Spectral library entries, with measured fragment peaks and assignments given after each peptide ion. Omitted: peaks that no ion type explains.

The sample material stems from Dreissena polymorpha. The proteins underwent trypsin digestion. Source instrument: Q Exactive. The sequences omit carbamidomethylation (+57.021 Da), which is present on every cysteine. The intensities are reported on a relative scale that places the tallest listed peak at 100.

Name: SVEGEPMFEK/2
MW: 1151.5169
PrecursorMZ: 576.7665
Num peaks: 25
84.045 7 immonium E-H2O
84.081 21 immonium K-NH3
102.055 8 immonium E
104.053 4 immonium M
120.081 40 immonium F
129.102 38 y1-H2O
130.086 7 y1-NH3
147.113 11 y1
159.112 100 a2
187.107 25 b2
201.104 3 internal PM-CO
229.100 7 internal PM
249.123 6 internal FE-CO
258.145 4 y2-H2O
277.118 7 internal FE
316.111 1 internal EGE
326.161 4 y5(2+)
376.168 5 internal PMF
423.224 11 y3
505.208 7 internal EPMF
554.262 3 y4
651.316 28 y5
837.379 12 y7
948.410 3 y8-H2O
966.425 13 y8
Estimated confidence: 99%

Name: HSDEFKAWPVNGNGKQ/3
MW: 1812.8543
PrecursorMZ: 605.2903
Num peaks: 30
130.050 53 y1-NH3
147.076 47 y1
159.092 100 immonium W
169.133 49 internal PV-CO
172.072 8 internal NG
186.124 31 internal GK
197.105 17 a2
197.129 26 internal PV
225.098 59 b2
275.171 8 y2
311.172 18 internal PVN
332.110 8 internal SDE
332.193 8 y3
340.124 17 b3
399.182 29 b7-H2O(2+)
407.215 13 y8(2+)
408.190 15 b7(2+)
469.164 32 b4
503.255 16 y5
588.242 15 a5
598.227 8 b5-H2O
616.231 35 b5
617.309 36 y6
716.368 8 y7
744.333 23 b6
796.390 20 y8-NH3
797.359 40 b7-H2O
813.419 58 y8
815.370 14 b7
1001.452 16 b8
Estimated confidence: 99%

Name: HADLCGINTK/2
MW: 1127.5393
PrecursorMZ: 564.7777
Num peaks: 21
84.081 37 immonium K-NH3
86.097 39 immonium L/I
101.108 3 immonium K
110.072 100 immonium H
129.102 41 y1-H2O
130.087 11 y1-NH3
133.043 3 immonium C(cam)
147.113 20 y1
181.108 18 a2
209.104 34 b2
216.097 3 internal NT
248.160 13 y2
306.118 5 b3-H2O
324.130 5 b3
345.177 3 y3-NH3
362.202 9 y3
654.265 13 b6
767.354 5 b7
805.430 4 y7
920.443 13 y8
991.482 12 y9
Estimated confidence: 99%

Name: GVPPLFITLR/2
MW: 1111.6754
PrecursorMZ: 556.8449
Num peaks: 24
86.097 100 immonium L/I
120.081 46 immonium F
129.102 44 a2
157.097 4 b2
167.118 4 internal PP-CO
175.119 26 y1
183.149 27 internal PL-CO
187.144 2 internal IT-CO
195.113 6 internal PP
211.144 22 internal PL
215.139 5 internal IT
226.154 9 a3
233.164 4 internal LF-CO
261.160 4 internal LF
308.198 6 internal PPL
358.214 7 internal PLF
389.251 7 y3
430.274 39 y7(2+)
478.800 80 y8(2+)
502.336 15 y4
649.403 55 y5
762.487 29 y6
859.540 80 y7
956.597 15 y8
Estimated confidence: 99%